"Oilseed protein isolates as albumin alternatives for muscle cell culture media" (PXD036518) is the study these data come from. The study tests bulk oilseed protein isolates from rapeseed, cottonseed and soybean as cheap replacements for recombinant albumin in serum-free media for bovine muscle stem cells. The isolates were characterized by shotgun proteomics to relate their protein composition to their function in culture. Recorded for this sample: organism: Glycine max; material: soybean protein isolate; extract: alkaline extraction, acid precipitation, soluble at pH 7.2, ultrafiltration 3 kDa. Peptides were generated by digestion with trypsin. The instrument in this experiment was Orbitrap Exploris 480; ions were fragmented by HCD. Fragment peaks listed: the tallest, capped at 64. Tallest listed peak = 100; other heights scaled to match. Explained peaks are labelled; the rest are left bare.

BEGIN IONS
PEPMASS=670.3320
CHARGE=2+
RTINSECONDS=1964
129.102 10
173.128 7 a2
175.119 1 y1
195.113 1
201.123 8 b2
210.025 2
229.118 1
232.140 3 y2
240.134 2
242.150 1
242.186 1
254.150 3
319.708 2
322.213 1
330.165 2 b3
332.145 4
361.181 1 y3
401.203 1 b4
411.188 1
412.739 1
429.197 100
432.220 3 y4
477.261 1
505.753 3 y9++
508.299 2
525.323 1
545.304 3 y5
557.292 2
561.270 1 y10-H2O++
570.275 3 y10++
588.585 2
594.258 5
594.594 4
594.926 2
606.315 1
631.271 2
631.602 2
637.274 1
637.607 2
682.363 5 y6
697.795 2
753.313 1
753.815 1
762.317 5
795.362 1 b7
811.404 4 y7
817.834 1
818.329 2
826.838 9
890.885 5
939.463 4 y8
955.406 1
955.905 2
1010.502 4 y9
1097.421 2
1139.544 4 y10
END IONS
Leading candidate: SLEAQEHLAEGR, 0.99
PTMs: none | Formula: C55H90N18O21 | Calculated monoisotopic mass: 1338.6528 Da | Precursor mass error: -2.5 ppm | Intensity explained: 24% | Bonds covered: 10 of 11 | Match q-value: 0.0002 | Precursor neutral mass: 1338.649 Da | Order taken from the database: S1-L2